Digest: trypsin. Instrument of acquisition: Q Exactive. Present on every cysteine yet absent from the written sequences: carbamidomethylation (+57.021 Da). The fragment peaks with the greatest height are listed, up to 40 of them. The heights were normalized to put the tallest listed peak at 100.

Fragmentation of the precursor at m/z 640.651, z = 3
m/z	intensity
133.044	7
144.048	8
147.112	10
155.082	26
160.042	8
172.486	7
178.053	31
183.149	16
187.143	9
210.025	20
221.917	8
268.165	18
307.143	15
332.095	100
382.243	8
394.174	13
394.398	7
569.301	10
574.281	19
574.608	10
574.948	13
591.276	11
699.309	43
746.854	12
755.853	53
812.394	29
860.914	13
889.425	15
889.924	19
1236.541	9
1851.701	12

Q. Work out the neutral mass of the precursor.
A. Subtract 1.00728 from the m/z and multiply the result by 3: 1918.931 Da.

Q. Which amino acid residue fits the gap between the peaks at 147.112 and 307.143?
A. A difference of 160.031 is observed; it matches cysteine (C) with carbamidomethylation, residue mass 160.031.

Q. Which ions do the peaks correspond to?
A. immonium C(cam) 133.044; y1 147.112; int(GPL) 268.165; y2 307.143; y3 394.174; y14^3 574.281; y9^2 591.276; y11^2 699.309; y12-H2O^2 746.854; y12^2 755.853; y13^2 812.394; y14^2 860.914; y15^2 889.425; y15^2 iso1 889.924

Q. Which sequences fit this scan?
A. AAGPLLTDECRTLQSCK (confidence 99%)